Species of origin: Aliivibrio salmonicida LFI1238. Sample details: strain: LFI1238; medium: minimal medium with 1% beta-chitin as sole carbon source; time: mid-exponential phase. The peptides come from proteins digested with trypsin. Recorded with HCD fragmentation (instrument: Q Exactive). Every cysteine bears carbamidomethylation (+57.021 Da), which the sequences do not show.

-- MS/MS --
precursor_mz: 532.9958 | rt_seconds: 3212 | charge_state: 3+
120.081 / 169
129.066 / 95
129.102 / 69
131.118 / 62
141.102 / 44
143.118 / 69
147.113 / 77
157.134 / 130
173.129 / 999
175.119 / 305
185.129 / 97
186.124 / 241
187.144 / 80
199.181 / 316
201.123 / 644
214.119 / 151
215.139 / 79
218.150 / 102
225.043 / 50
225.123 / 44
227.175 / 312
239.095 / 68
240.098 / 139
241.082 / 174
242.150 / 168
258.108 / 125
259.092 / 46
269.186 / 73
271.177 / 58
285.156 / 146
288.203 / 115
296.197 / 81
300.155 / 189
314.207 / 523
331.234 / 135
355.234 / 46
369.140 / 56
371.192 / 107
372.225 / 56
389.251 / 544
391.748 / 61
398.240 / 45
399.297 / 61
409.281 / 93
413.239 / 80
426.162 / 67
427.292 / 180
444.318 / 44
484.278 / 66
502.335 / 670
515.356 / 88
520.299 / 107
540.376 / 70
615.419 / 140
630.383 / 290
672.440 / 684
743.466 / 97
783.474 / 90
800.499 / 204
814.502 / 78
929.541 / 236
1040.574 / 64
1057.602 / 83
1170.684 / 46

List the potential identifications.
SLLLLQEQGLITLR, 0.99

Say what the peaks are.
173.129: a2
175.119: y1
186.124: y3-H2O(2+)
187.144: internal IT-CO
199.181: internal LL-CO
201.123: b2
215.139: internal IT
227.175: internal LL
240.098: internal QE-H2O
242.150: internal LQ
258.108: internal QE
271.177: y2-NH3
288.203: y2
296.197: b3-H2O
314.207: b3
355.234: internal LLQ
371.192: internal LQE
372.225: y3-NH3
389.251: y3
391.748: y7-H2O(2+)
399.297: a4
409.281: b4-H2O
427.292: b4
484.278: internal LLQE
502.335: y4
520.299: y9-H2O(2+)
540.376: b5
615.419: y5
672.440: y6
783.474: y7-NH3
800.499: y7
929.541: y8
1040.574: y9-NH3
1057.602: y9
1170.684: y10
Another precursor seems to contribute: NVALEEQAIDAILAK (3+), giving y1 147.113, b2 214.119, y2 218.150, b3 285.156, y3 331.234, b4 398.240, y4 444.318, y5 515.356, y6 630.383, y7 743.466, y8 814.502